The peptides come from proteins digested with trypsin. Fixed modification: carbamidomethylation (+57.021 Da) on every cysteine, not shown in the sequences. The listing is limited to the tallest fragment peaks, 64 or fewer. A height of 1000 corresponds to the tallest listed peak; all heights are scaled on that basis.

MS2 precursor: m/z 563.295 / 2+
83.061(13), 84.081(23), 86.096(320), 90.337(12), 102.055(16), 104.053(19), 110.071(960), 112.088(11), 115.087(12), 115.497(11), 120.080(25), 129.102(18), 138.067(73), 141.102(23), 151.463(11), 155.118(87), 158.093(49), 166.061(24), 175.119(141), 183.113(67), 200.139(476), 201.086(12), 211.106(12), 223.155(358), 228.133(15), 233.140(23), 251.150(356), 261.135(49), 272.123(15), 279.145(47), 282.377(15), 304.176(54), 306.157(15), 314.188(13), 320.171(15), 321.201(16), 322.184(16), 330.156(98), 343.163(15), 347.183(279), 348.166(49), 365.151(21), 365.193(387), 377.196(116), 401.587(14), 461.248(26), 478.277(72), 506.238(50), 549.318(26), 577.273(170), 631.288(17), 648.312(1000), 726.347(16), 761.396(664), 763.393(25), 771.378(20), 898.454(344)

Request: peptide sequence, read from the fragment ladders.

Since the precursor at m/z 563.295 has charge 2+, its neutral mass is 1124.575 Da.

y ions: C-terminus first, starting mass water plus a proton (19.018):
y1 175.119: +156.101 = R
y2 306.157: +131.038 = M
y3 377.196: +71.039 = A
y4 506.238: +129.042 = E
y5 577.273: +71.035 = A
y6 648.312: +71.039 = A
y7 761.396: +113.084 = L/I
y8 898.454: +137.058 = H
Between the last y ion and the whole peptide (MH+): 227.13 = a gap (could be A + R, or L/I + N, or Q + V, in either order)

Reading from the N-terminal end, the b series starts at a proton (1.007):
b2 228.133: +227.126 = a gap (could be A + R, or L/I + N, or Q + V, in either order)
b3 365.193: +137.060 = H
b4 478.277: +113.084 = L/I
b5 549.318: +71.041 = A

The steps fix [gap 227.126]HLAAEAMR, where a mass stands for residues that they leave open. Read L as L or I.

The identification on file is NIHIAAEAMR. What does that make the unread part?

The gap of 227.126 is NI, calculated 227.127.
Peptide mass: 1124.576 Da (calculated).

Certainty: high, 99%
Peak assignments:
- 86.096: Imm-L/I
- 102.055: Imm-E
- 104.053: Imm-M
- 110.071: Imm-H
- 112.088: Imm-R-NH3
- 158.093: y_1-NH3
- 175.119: y_1
- 200.139: a_2
- 201.086: internal AE
- 211.106: b_2-NH3
- 223.155: internal IH-CO
- 228.133: b_2
- 251.150: internal IH
- 272.123: internal AAE
- 306.157: y_2
- 322.184: internal HIA
- 343.163: internal AAEA
- 347.183: b_3-H2O
- 348.166: b_3-NH3
- 365.193: b_3
- 377.196: y_3
- 461.248: b_4-NH3
- 478.277: b_4
- 506.238: y_4
- 549.318: b_5
- 577.273: y_5
- 631.288: y_6-NH3
- 648.312: y_6
- 761.396: y_7
- 898.454: y_8